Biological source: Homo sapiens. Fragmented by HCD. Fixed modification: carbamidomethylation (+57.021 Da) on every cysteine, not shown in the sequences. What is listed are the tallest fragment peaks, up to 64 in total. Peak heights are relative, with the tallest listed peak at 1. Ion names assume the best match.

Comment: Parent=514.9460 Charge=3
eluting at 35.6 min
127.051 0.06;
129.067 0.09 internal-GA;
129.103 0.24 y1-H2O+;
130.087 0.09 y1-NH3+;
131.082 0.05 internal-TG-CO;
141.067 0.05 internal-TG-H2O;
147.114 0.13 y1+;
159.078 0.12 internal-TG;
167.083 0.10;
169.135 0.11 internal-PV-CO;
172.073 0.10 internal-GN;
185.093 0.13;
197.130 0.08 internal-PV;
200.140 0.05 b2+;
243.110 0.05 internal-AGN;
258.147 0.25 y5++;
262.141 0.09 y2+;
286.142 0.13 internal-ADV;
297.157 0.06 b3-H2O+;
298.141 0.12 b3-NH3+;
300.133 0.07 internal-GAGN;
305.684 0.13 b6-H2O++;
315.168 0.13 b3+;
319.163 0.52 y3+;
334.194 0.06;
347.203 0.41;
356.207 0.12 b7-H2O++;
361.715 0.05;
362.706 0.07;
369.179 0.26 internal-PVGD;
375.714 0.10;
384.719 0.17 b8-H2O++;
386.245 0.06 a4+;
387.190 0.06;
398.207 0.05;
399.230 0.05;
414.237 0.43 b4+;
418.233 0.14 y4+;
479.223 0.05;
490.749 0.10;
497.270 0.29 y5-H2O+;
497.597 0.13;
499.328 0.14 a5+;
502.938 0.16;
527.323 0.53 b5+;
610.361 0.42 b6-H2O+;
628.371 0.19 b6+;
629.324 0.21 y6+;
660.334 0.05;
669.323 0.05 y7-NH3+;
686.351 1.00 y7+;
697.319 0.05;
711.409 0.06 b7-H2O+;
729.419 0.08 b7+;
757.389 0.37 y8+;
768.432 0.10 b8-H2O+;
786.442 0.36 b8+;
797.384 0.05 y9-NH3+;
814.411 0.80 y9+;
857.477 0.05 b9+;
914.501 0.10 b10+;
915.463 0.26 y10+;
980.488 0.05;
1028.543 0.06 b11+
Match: KADVLTTGAGNPVGDK
Reliability: secure, 99%
Mods: none
Theoretical neutral mass: 1541.8049 Da
Precursor error: +7.3 ppm
Share of listed intensity explained: 84%
Protein: Catalase (CAT, P04040)
Residues: 23-38
Precursor neutral mass: 1541.816 Da